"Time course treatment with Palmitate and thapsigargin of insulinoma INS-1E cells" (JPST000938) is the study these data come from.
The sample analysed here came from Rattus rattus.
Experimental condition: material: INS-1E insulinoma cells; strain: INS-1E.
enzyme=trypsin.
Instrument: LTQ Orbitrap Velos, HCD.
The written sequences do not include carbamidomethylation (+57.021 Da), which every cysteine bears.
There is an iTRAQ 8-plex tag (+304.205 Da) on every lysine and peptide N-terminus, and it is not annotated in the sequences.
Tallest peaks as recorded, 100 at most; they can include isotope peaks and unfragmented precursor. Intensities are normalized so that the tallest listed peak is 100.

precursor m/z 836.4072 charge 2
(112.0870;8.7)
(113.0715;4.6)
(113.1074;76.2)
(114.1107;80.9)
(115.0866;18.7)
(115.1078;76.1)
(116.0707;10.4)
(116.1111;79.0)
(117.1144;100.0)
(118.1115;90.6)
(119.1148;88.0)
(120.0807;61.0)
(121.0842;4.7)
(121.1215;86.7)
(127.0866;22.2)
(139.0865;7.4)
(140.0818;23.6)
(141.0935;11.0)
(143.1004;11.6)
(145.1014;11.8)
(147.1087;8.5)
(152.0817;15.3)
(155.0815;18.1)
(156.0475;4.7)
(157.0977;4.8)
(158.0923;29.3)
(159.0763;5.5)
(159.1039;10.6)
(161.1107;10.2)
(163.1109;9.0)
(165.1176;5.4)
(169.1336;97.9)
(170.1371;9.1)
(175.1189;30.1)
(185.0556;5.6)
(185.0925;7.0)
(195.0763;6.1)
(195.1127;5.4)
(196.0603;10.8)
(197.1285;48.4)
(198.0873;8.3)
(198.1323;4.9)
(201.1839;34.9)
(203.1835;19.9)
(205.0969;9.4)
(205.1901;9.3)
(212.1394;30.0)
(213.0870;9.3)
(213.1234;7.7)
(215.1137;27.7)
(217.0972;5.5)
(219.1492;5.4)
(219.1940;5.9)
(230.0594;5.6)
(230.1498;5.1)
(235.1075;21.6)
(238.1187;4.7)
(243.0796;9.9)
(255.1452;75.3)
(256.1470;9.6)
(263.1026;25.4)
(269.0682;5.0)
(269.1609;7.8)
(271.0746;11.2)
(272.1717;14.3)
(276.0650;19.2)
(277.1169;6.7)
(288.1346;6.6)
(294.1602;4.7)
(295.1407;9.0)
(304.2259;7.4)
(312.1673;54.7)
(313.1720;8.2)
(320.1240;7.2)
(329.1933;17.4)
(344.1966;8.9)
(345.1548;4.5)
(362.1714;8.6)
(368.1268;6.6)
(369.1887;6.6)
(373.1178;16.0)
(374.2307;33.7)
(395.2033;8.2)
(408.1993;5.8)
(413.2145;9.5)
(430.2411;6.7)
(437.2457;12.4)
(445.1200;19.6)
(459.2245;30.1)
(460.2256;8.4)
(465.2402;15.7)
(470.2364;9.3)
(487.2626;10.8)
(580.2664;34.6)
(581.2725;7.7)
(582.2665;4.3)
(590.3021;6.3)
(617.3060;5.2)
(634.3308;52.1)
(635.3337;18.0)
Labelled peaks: reporter ion at 117.1144, reporter ion at 118.1115, reporter ion at 119.1148, reporter ion at 121.1215, reporter ion at 114.1107, reporter ion at 116.1111, reporter ion at 113.1074, reporter ion at 115.1078, y2-NH3 at 255.1452, y3-NH3 at 312.1673, y6 at 634.3308, b2 at 580.2664, y1 at 175.1189, internal DPVF at 459.2245, y1-NH3 at 158.0923, y6 isotope at 635.3337, y3 at 329.1933, b1 at 465.2402, y2 at 272.1717, a1 at 437.2457, y5 at 487.2626, y2-NH3 isotope at 256.1470, y4-NH3 at 413.2145, y5-NH3 at 470.2364, internal PVF at 344.1966, R-NH3 immonium at 112.0870, internal VFD at 362.1714, internal DPVF isotope at 460.2256, y3-NH3 isotope at 313.1720, b2 isotope at 581.2725, internal DFG at 320.1240, y4 at 430.2411, y6-NH3 at 617.3060, b2 2nd isotope at 582.2665
Candidates, best first: {"CDPVFDFGTGPR": "99%"}
Elemental formula: C67[13C]7H110N19[15N]O22S | Precursor mass error: -1.9 ppm | Matched intensity: 56% | Cleavages seen: 8 of 11 | Protein match: Eukaryotic translation initiation factor 2A (Eif2a, A0A8I6GH40) | Location: 353-364 | Order taken from the database: P3-D6